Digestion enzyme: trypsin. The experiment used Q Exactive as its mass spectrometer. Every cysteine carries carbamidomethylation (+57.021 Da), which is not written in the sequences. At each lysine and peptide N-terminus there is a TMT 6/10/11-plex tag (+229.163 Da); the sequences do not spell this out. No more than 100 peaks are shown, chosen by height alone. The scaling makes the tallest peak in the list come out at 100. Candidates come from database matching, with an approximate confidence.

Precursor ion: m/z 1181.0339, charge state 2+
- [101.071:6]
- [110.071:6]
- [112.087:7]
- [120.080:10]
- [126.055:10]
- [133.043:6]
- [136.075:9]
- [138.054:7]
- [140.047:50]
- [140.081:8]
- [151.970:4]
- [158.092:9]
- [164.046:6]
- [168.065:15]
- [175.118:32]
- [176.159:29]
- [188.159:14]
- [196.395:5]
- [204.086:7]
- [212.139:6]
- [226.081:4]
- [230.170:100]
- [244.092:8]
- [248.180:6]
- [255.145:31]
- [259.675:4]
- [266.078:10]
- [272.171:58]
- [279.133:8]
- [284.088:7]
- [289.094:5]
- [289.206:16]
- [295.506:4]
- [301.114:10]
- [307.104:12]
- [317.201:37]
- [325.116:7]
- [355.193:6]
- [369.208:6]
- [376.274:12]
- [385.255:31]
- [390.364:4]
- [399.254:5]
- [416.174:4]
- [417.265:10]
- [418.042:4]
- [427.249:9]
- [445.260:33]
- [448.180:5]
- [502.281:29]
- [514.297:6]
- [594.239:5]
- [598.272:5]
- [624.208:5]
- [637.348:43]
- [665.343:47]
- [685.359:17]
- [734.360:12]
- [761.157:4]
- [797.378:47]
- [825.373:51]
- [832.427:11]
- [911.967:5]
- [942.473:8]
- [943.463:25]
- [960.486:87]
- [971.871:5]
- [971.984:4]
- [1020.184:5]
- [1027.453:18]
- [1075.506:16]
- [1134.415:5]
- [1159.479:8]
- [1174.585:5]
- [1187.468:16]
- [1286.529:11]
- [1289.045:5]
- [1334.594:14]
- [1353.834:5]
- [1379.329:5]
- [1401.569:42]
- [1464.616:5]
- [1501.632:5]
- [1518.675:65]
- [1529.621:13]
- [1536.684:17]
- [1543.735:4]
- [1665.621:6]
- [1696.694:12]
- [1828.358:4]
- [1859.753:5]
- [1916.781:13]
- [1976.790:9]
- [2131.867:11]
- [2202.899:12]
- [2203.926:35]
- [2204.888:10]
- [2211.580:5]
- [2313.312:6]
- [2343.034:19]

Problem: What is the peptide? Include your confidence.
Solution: SQGYCW[+15.9949]CVDQFGNEIPR - 90%

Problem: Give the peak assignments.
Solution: 175.12 is y1+ +R | 272.17 is y2+ +P | 385.26 is y3+ +I | 514.30 is y4+ +E | 685.36 is y6+ +GN | 832.43 is y7+ +F | 960.49 is y8+ +Q | 1075.51 is y9+ +D | 1174.59 is y10+ +V | 1536.68 is y12+ +W[+15.9949]C | 1916.78 is y15+ +GYC | 317.20 is b1+ +S | 445.26 is b2+ +Q | 502.28 is b3+ +G | 665.34 is b4+ +Y | 825.37 is b5+ +C | 1027.45 is b6+ +W[+15.9949] | 1187.47 is b7+ +C | 1401.57 is b9+ +VD | 1529.62 is b10+ +Q | 1976.79 is b14+ | 158.09 is y1-NH3+ | 255.15 is y2-NH3+ | 942.47 is y8-H2O+ | 943.46 is y8-NH3+ | 1518.68 is y12-H2O+ | 427.25 is b2-H2O+ | 289.21 is a1+ | 417.27 is a2+ | 637.35 is a4+ | 797.38 is a5+ | 1159.48 is a7+ | 1501.63 is a10+ | 244.09 is int. DQ | 301.11 is int. GNE | 448.18 is int. DQFG | 101.07 is imm(Q) | 112.09 is imm(R-NH3) | 120.08 is imm(F) | 133.04 is imm(C(cam)) | 136.08 is imm(Y) | 230.17 is tag ion